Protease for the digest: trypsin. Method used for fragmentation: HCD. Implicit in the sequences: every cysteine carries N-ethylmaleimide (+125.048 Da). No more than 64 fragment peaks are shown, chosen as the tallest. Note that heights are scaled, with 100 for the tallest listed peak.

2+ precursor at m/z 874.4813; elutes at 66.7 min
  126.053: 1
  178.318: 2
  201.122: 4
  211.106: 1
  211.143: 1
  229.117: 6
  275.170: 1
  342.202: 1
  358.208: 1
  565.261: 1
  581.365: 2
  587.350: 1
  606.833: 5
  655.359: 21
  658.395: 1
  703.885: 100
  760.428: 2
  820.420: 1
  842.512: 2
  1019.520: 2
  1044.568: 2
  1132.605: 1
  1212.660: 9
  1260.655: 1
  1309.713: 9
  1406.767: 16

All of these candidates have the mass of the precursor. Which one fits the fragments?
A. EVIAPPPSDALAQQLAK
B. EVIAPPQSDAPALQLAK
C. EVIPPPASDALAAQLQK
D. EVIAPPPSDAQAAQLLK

Best fit: C

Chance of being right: 99%
What each peak is: 201.122 -> a2 | 211.106 -> b2-H2O | 211.143 -> IP internal | 229.117 -> b2 | 275.170 -> y2 | 342.202 -> b3 | 565.261 -> PPPASD internal | 587.350 -> y5 | 606.833 -> y12²⁺ | 655.359 -> y13²⁺ | 703.885 -> y14²⁺ | 760.428 -> y15²⁺ | 842.512 -> y8 | 1044.568 -> y10 | 1212.660 -> y12 | 1309.713 -> y13 | 1406.767 -> y14